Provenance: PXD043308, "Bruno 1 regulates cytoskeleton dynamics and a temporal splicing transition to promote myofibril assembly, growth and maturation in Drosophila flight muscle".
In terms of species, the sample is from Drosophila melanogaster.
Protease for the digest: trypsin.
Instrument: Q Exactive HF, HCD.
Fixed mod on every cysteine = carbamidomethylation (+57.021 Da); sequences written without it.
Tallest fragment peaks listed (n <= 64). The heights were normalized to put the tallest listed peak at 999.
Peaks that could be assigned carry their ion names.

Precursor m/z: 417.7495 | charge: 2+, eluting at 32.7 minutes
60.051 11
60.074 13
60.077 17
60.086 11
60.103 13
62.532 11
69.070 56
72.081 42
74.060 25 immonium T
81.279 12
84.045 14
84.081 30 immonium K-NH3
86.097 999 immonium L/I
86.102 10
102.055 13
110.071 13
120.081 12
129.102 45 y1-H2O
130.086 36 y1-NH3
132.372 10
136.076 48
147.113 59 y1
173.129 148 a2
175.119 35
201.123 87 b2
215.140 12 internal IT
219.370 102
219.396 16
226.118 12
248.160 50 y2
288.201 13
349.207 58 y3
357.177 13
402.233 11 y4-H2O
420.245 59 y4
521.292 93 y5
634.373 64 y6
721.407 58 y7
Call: ISITATTK - firm
Elemental formula: C36H67N9O13; Precursor error: -1.7 ppm; Share of listed intensity explained: 79%; Neutral mass: 833.484 Da